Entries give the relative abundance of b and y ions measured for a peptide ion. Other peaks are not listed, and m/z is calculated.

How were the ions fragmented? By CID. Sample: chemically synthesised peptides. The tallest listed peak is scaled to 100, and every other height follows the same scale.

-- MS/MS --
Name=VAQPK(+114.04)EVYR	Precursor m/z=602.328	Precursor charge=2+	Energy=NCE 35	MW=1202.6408
#mass/charge;abundance;ion
299.171;13;b3
338.182;5;y2
404.719;1;y5²⁺
437.251;4;y3
453.246;64;y6²⁺
517.275;25;y7²⁺
552.793;9;y8²⁺
566.293;5;y4
638.362;1;b5
767.405;1;b6
808.431;2;y5
866.473;3;b7
905.484;100;y6
1029.536;3;b8
1033.542;4;y7

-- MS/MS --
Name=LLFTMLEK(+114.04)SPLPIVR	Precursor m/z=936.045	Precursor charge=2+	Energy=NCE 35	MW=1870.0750
#mass/charge;abundance;ion
274.187;2;y2
374.244;1;b3
387.271;1;y3
475.292;5;b4
484.324;72;y4
512.319;2;y8²⁺
576.840;1;y9²⁺
589.318;4;b9²⁺
597.408;5;y5
606.332;9;b5
633.382;3;y10²⁺
694.461;82;y6
698.903;8;y11²⁺
719.416;11;b6
749.427;12;y12²⁺
781.493;100;y7
822.961;30;y13²⁺
848.459;16;b7
848.989;8;b14²⁺
879.503;37;y14²⁺
1023.631;39;y8
1090.597;49;b8
1152.674;32;y9
1177.629;30;b9
1265.758;27;y10
1274.681;2;b10
1387.765;35;b11
1396.798;6;y11
1497.846;3;y12
1597.902;4;b13
1696.971;14;b14

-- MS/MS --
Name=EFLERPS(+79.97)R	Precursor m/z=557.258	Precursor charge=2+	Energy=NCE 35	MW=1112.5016
#mass/charge;abundance;ion
175.119;37;y1
277.118;19;b2
298.139;63;y4²⁺
338.177;14;b5²⁺
342.117;20;y2
362.661;15;y5²⁺
386.703;24;b6²⁺
390.202;15;b3
419.203;46;y6²⁺
439.170;64;y3
470.202;48;b7²⁺
492.737;53;y7²⁺
519.245;35;b4
595.271;48;y4
675.346;100;b5
724.314;38;y5
772.399;11;b6
837.398;24;y6
939.397;14;b7
984.466;10;y7

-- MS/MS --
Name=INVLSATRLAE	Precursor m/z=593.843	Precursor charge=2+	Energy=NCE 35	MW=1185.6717
#mass/charge;abundance;ion
219.098;6;y2
228.134;24;b2
327.203;46;b3
332.182;5;y3
428.256;4;b8²⁺
440.287;22;b4
480.280;5;y9²⁺
484.798;9;b9²⁺
488.283;14;y4
520.317;52;b10²⁺
527.319;18;b5
537.301;6;y10²⁺
589.330;11;y5
660.367;55;y6
699.404;3;b7
747.400;100;y7
855.505;15;b8
860.484;48;y8
959.552;24;y9
968.589;18;b9
1039.626;15;b10
1073.595;3;y10

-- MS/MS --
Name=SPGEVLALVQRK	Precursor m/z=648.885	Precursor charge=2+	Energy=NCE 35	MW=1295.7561
#mass/charge;abundance;ion
185.092;1;b2
242.114;6;b3
303.214;13;y2
357.735;2;y6²⁺
371.156;25;b4
414.277;3;y7²⁺
431.272;28;y3
463.811;9;y8²⁺
470.225;28;b5
528.332;12;y9²⁺
530.341;52;y4
556.843;39;y10²⁺
575.833;28;b11²⁺
583.309;23;b6
605.369;27;y11²⁺
643.425;35;y5
654.346;7;b7
714.462;95;y6
767.430;19;b8
827.546;100;y7
866.498;15;b9
926.615;52;y8
994.557;5;b10
1055.657;10;y9
1112.679;17;y10
1150.658;13;b11

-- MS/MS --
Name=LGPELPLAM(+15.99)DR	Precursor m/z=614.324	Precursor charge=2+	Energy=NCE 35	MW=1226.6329
#mass/charge;abundance;ion
397.208;8;b4
416.223;1;y7²⁺
437.181;2;y3
480.745;1;y8²⁺
508.218;9;y4
510.292;28;b5
529.271;70;y9²⁺
557.782;12;y10²⁺
621.302;2;y5
718.355;100;y6
720.429;4;b7
791.466;2;b8
831.439;13;y7
938.502;1;b9
960.482;2;y8
1053.529;1;b10

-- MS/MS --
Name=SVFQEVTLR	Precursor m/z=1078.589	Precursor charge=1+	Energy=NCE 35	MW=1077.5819
#mass/charge;abundance;ion
334.176;3;b3
389.251;8;y3
462.235;5;b4
488.319;100;y4
591.277;41;b5
617.362;16;y5
690.346;9;b6
745.420;12;y6
791.393;9;b7
892.489;23;y7
904.477;6;b8
991.557;5;y8

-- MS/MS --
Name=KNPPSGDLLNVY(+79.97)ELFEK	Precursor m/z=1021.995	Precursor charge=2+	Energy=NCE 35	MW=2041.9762
#mass/charge;abundance;ion
340.198;1;b3
423.224;5;y3
518.775;1;b10²⁺
524.283;1;b5
665.350;3;y5
674.333;1;y10²⁺
696.331;5;b7
731.847;4;y11²⁺
754.345;1;b13²⁺
803.874;3;y13²⁺
809.415;4;b8
884.421;3;b15²⁺
900.926;100;y15²⁺
908.380;10;y6
922.499;8;b9
948.943;21;b16²⁺
957.948;22;y16²⁺
1007.449;12;y7
1036.542;2;b10
1121.491;6;y8
1135.611;5;b11
1234.576;2;y9
1347.660;10;y10
1378.640;4;b12
1462.687;4;y11
1507.683;2;b13
1519.708;5;y12
1606.740;2;y13
1620.767;2;b14
1703.793;3;y14
1767.835;1;b15
1800.846;19;y15
1896.878;4;b16